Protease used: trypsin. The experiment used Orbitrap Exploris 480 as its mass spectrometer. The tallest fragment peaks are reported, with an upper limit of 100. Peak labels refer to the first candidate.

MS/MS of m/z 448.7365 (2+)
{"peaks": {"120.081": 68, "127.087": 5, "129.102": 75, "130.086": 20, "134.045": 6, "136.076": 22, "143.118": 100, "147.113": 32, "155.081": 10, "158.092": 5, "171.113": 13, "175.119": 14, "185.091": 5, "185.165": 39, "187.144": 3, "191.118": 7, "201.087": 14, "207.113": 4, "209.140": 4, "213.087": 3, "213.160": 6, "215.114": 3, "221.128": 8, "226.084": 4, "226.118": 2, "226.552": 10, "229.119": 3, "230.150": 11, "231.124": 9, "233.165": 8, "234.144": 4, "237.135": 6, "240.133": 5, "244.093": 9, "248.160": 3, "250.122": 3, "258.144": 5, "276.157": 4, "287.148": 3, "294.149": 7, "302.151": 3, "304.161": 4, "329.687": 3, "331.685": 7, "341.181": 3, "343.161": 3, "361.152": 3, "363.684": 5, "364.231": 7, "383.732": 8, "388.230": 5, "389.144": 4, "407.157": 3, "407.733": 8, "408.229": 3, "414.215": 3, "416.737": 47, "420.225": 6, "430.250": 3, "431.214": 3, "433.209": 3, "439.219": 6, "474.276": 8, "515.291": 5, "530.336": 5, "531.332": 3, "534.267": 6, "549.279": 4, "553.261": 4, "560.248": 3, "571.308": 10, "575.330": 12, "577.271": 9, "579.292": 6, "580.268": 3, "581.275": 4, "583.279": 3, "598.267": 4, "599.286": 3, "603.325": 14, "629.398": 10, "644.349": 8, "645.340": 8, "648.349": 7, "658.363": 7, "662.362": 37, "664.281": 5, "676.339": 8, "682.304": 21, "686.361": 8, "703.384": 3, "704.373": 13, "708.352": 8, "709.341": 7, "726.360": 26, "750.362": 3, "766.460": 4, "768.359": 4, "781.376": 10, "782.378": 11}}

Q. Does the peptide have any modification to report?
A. Yes. Present: oxidation on M6.

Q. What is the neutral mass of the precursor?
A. The m/z less the proton mass (1.00728), all multiplied by 2, is 895.458 Da.

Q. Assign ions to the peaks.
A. 147.113: y1, 294.149: y2, 579.292: y4, 726.360: y5, 363.684: y5++, 420.225: y6++, 171.113: b2, 603.325: b5, 750.362: b6, 129.102: y1-H2O, 130.086: y1-NH3, 230.150: y2-CH4SO, 515.291: y4-CH4SO, 662.362: y5-CH4SO, 708.352: y5-H2O, 331.685: y5-CH4SO++, 686.361: b6-CH4SO, 143.118: a2, 575.330: a5, 416.737: prec-CH4SO++, 120.081: immonium F

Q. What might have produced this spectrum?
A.
1. GLFREM(ox)K [0.99]

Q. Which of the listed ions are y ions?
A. y1, y2, y4, y5 and y6.

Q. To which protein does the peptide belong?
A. Pyruvate, phosphate dikinase (Ferpe_0884, H9UBV4), residues 610 to 616.

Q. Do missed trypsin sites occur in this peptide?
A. Count: 1. Location: after R4.